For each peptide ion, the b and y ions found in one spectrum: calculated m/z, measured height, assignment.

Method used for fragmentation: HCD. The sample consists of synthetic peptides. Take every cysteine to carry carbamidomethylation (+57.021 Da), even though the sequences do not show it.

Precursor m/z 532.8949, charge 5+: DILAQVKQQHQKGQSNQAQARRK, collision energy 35
147.113 48 y1
229.118 59 b2
342.202 13 b3
486.278 8 y8 2+
529.794 17 y9 2+
546.296 13 y14 3+
581.322 21 b10 2+
588.982 10 y15 3+
622.334 92 y11 2+
631.669 45 y16 3+
674.367 100 y17 3+
686.382 80 y12 2+
707.390 98 y18 3+
750.076 14 y19 3+
750.411 75 y13 2+
773.755 26 y20 3+
818.941 27 y14 2+
882.970 19 y15 2+
946.999 18 y16 2+

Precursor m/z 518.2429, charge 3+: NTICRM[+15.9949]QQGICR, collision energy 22
175.119 1 y1
216.098 25 b2
317.160 1 y5 2+
329.182 6 b3
335.150 2 y2
381.190 1 y6 2+
396.678 2 b6 2+
448.234 4 y3
454.707 1 y7 2+
460.707 2 b7 2+
489.213 1 b4
505.255 19 y4
524.737 6 b8 2+
532.758 12 y8 2+
553.247 1 b9 2+
609.790 1 b10 2+
612.773 83 y9 2+
633.314 6 y5
645.314 1 b5
669.315 100 y10 2+
719.839 7 y11 2+
761.372 1 y6
792.349 1 b6
920.408 1 b7

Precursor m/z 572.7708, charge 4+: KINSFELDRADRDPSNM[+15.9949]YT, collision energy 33
120.066 62 y1
242.186 9 b2
283.129 11 y2
356.229 2 b3
443.261 2 b4
520.930 9 b13 3+
553.281 1 b14 3+
582.292 14 b15 3+
590.330 1 b5
620.306 100 b16 3+
645.328 4 b11 2+
669.318 54 b17 3+
671.296 2 y11 2+
719.372 2 b6
723.672 4 b18 3+
780.892 8 b13 2+
929.956 8 b16 2+
947.483 1 b8
1003.473 4 b17 2+

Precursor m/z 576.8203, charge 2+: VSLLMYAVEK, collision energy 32
147.113 7 y1
187.108 31 b2
276.155 14 y2
300.192 14 b3
370.686 1 y6 2+
375.224 17 y3
413.276 4 b4
427.228 4 y7 2+
446.261 20 y4
483.770 1 y8 2+
609.324 45 y5
740.365 100 y6
778.417 2 b7
853.449 77 y7
966.533 43 y8
1053.565 47 y9

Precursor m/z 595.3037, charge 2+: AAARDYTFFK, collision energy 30
143.081 5 b2
147.113 56 y1
294.181 57 y2
353.184 1 y5 2+
370.220 2 b4
375.182 4 b7 2+
441.250 12 y3
448.717 2 b8 2+
485.247 12 b5
524.267 2 y8 2+
542.297 2 y4
559.785 2 y9 2+
648.310 6 b6
705.361 11 y5
749.358 31 b7
820.388 2 y6
896.426 100 b8
1043.495 55 b9

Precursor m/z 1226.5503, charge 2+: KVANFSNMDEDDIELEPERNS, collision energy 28
228.171 3 b2
299.208 7 b3
376.194 10 y3
413.251 4 b4
505.237 2 y4
560.319 13 b5
602.289 100 y5
647.351 7 b6
731.332 35 y6
740.325 1 b13 2+
761.394 6 b7
844.416 23 y7
892.435 9 b8
973.458 23 y8
1007.461 16 b9
1086.543 25 y9
1112.969 4 y19 2+
1117.008 6 b19 2+
1136.504 4 b10
1174.029 11 b20 2+
1201.570 15 y10
1251.531 8 b11
1316.596 6 y11
1366.558 8 b12
1445.639 7 y12
1479.642 2 b13
1560.666 2 y13

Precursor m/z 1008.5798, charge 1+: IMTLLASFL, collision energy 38
245.132 83 b2
279.170 12 y2
346.180 100 b3
459.264 18 b4

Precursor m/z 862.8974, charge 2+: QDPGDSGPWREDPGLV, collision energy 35
118.086 11 y1
231.170 39 y2
244.093 56 b2
288.192 14 y3
385.245 82 y4
785.415 16 y7
1068.547 61 y9
1125.569 44 y10
1212.601 100 y11
1327.628 23 y12
1340.550 17 b12
1384.649 30 y13
1481.702 65 y14